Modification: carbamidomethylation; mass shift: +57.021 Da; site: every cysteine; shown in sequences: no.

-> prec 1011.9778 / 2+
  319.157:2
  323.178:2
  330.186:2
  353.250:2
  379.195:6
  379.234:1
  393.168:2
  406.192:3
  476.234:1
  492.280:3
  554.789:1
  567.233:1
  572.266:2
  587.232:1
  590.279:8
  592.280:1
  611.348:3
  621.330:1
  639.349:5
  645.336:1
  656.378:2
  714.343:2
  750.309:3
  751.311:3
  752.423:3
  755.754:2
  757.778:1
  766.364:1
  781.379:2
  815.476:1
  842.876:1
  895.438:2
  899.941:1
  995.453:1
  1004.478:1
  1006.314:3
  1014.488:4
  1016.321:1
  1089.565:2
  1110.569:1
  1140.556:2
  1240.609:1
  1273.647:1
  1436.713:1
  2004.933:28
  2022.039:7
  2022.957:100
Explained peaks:
y3 +DGK	319.157
y4 +S	406.192
y6 +PS	590.279
y7 +C	750.309
y15++	842.876
b6	656.378
b11	1273.647
y6-H2O	572.266
b4-NH3	379.195
b5-NH3	492.280
b6-NH3	639.349
b7-NH3	752.423
parent	2022.957
Matches:
#1 QPLGLFINNEFCPSSDGK (prob. 90%)
Modifications: only the fixed ones
Formula: C89H135N23O29S
Bonds covered: 6 of 17
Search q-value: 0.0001
Order not fixed by the main ion series: Q1-L3, G4-F6, I7-F11, P13-S14, D16-K18

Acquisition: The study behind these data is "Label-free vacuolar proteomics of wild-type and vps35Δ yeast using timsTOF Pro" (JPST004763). Organism(s): Saccharomyces cerevisiae. Sample conditions: strain: BY4741; material: isolated vacuoles; genotype: vps35 deletion; time: stationary phase. For digestion, trypsin was used. Mass spectrometer: timsTOF Pro.